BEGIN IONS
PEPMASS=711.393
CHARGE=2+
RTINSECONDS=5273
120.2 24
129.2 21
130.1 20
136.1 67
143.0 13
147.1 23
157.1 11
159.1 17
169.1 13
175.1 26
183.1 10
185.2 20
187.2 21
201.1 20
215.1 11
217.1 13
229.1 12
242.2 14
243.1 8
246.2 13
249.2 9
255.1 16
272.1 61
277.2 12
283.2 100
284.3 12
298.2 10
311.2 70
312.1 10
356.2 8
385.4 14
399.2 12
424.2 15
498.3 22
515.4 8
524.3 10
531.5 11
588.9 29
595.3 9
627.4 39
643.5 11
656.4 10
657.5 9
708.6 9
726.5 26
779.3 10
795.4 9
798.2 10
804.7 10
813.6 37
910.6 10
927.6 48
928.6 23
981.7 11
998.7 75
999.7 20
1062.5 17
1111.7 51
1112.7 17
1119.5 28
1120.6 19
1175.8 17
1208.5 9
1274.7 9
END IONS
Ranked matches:
1) FYLANSVELIPR (prob. 99%)
Mods: none | Monoisotopic mass: 1420.7715 Da | Matched intensity: 55% | Cleavages seen: 11 of 11 | Protein match: DUF2469 family protein (MSMEI_2382, I7FBG0) | Protein's organism: Mycolicibacterium smegmatis | Residues the ladder does not order: none
What each peak is:
- 136.1: Y immonium
- 157.1: y1-H2O
- 175.1: y1
- 272.1: y2
- 283.2: a2
- 311.2: b2
- 385.4: y3
- 424.2: b3
- 498.3: y4
- 627.4: y5
- 726.5: y6
- 795.4: b7
- 813.6: y7
- 927.6: y8
- 928.6: y8 13C
- 998.7: y9
- 999.7: y9 13C
- 1111.7: y10
- 1112.7: y10 13C
- 1274.7: y11

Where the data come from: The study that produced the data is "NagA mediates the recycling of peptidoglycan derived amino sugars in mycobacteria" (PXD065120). The sample was sourced from Mycolicibacterium smegmatis. Experimental condition: material: whole cells; medium: Middlebrook 7H9; time: mid-exponential phase (OD600 0.8); genotype: wild type. Cleaved with trypsin. The instrument in this experiment was Orbitrap Fusion. Fragment m/z values are accurate only to about 0.5.